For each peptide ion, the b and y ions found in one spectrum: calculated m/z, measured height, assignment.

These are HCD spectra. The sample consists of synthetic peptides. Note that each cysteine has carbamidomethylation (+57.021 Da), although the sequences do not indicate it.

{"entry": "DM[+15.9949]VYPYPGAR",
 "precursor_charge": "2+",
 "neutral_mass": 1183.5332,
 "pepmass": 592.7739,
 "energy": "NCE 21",
 "moz": [660.346, 362.138, 823.410, 263.070, 525.201, 922.478, 400.230, 412.208, 785.317, 563.294],
 "int": [999, 529, 450, 380, 290, 280, 90, 30, 30, 20],
 "annotation": ["y6", "b3", "y7", "b2", "b4", "y8", "y4", "y7^2", "b6", "y5"]}

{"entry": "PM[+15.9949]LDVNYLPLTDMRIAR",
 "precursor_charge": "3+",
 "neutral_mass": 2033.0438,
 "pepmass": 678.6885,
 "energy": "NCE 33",
 "moz": [895.485, 245.095, 781.430, 838.943, 731.895, 536.800, 323.694, 674.874, 646.382, 593.342, 1072.593, 175.119, 473.206, 969.003, 358.180, 686.318, 849.381, 572.275, 359.240, 761.409, 431.732, 862.456, 975.540, 1185.677, 246.156, 930.473, 962.465],
 "int": [999, 919, 869, 739, 719, 599, 539, 330, 300, 280, 260, 240, 230, 180, 140, 90, 60, 50, 30, 30, 20, 20, 20, 20, 10, 10, 10],
 "annotation": ["y15^2", "b2", "y13^2", "y14^2", "y12^2", "y9^2", "y5^2", "y11^2", "y5", "y10^2", "y9", "y1", "b4", "y16^2", "b3", "b6", "b7", "b5", "y3", "y6", "y7^2", "y7", "y8", "y10", "y2", "b16^2", "b8"]}

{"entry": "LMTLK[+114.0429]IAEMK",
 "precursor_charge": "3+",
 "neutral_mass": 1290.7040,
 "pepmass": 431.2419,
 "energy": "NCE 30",
 "moz": [478.233, 591.317, 278.153, 833.455, 147.113, 245.132, 407.196, 346.180, 473.773, 946.539, 417.231, 524.297, 701.401, 589.817, 296.162, 1047.587, 459.264],
 "int": [999, 969, 809, 569, 380, 350, 210, 190, 170, 170, 140, 130, 100, 80, 60, 60, 40],
 "annotation": ["y4", "y5", "y2", "y6", "y1", "b2", "y3", "b3", "y7^2", "y7", "y6^2", "y8^2", "b5", "y9^2", "y5^2", "y8", "b4"]}

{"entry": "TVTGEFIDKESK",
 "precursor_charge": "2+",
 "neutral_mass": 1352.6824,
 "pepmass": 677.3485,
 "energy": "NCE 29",
 "moz": [577.290, 1153.573, 201.123, 1052.526, 866.462, 234.145, 606.309, 491.282, 719.393, 526.767, 302.171, 995.504, 1120.552, 626.825, 147.113, 363.187, 433.735, 488.235, 498.256, 635.304, 1207.584, 359.193, 863.415],
 "int": [999, 999, 599, 390, 320, 230, 200, 180, 180, 130, 100, 100, 90, 80, 70, 50, 30, 30, 30, 30, 30, 20, 20],
 "annotation": ["y10^2", "y10", "b2", "y9", "y7", "y2", "y5", "y4", "y6", "y9^2", "b3", "y8", "b10", "y11^2", "y1", "y3", "y7^2", "b5", "y8^2", "b6", "b11", "b4", "b8"]}

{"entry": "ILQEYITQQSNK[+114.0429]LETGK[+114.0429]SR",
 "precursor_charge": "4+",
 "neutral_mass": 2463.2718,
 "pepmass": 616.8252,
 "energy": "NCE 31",
 "moz": [662.358, 791.401, 852.935, 561.310, 904.485, 647.340, 227.175, 674.352, 738.382, 760.424, 262.151, 484.277, 573.815, 630.836, 331.683, 802.411, 909.477, 991.008, 355.234, 1055.530, 504.289, 175.119, 1347.698, 1146.623, 568.959],
 "int": [999, 899, 649, 619, 500, 470, 410, 400, 250, 210, 190, 190, 190, 180, 160, 160, 160, 160, 150, 140, 100, 80, 60, 50, 40],
 "annotation": ["y5", "y6", "y13^2", "y4", "y7", "b5", "b2", "y10^2", "y11^2", "b6", "y2", "b4", "y8^2", "y9^2", "y5^2", "y12^2", "y14^2", "y15^2", "b3", "y16^2", "y3", "y1", "y10", "y8", "y13^3"]}

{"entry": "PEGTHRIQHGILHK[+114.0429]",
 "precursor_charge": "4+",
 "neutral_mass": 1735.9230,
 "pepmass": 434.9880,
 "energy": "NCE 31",
 "moz": [485.276, 557.281, 613.823, 670.365, 460.241, 624.383, 227.103, 727.410, 352.849, 371.856, 504.283, 398.215, 261.156, 547.297, 528.770, 409.735, 492.932, 511.299, 738.895, 312.695, 676.887, 919.474, 409.551, 284.124, 339.670, 396.212, 451.593, 608.357, 678.332, 791.416, 385.172, 131.081],
 "int": [999, 959, 869, 669, 480, 450, 440, 410, 370, 330, 330, 260, 250, 240, 230, 170, 170, 170, 170, 120, 110, 100, 90, 80, 80, 60, 60, 50, 50, 50, 40, 30],
 "annotation": ["y11^3", "b10^2", "b11^2", "b12^2", "b8^2", "y4", "b2", "y11^2", "b9^3", "b10^3", "y12^3", "y2", "y1", "y13^3", "b9^2", "y6^2", "b13^3", "y3", "b13^2", "y4^2", "y10^2", "b8", "b11^3", "b3", "b6^2", "b7^2", "y10^3", "y9^2", "b6", "b7", "b4", "y1^2"]}

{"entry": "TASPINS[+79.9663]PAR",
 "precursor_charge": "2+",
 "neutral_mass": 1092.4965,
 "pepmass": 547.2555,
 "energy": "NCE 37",
 "moz": [173.092, 343.209, 175.119, 417.697, 624.250, 834.387, 737.334, 260.124, 921.419, 510.207],
 "int": [999, 969, 729, 450, 370, 360, 170, 120, 100, 60],
 "annotation": ["b2", "y3", "y1", "y7^2", "y5", "y7", "y6", "b3", "y8", "y4"]}

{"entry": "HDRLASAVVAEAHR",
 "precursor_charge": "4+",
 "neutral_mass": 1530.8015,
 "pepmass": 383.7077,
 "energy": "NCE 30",
 "moz": [376.196, 425.730, 383.215, 751.385, 583.295, 512.258, 850.453, 175.119, 475.264, 312.178, 340.677, 192.111, 292.151, 156.593, 682.363, 510.783, 680.347, 256.632, 297.161, 341.685, 949.521, 253.093, 852.469],
 "int": [999, 819, 639, 529, 519, 410, 270, 250, 220, 200, 140, 90, 80, 70, 70, 50, 50, 30, 30, 30, 30, 20, 20],
 "annotation": ["b7^2", "b8^2", "y3", "b7", "y5", "y4", "b8", "y1", "b9^2", "y2", "b6^2", "y3^2", "y5^2", "y2^2", "y6", "b10^2", "b6", "y4^2", "b5^2", "y6^2", "b9", "b2", "y8"]}

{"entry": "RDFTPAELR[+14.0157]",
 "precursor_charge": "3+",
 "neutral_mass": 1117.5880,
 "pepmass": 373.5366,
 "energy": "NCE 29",
 "moz": [502.298, 599.351, 272.135, 419.204, 520.251, 302.219, 431.261, 300.179, 189.135, 688.341, 260.629],
 "int": [999, 979, 929, 929, 819, 709, 699, 539, 450, 40, 10],
 "annotation": ["y4", "y5", "b2", "b3", "b4", "y2", "y3", "y5^2", "y1", "b6", "b4^2"]}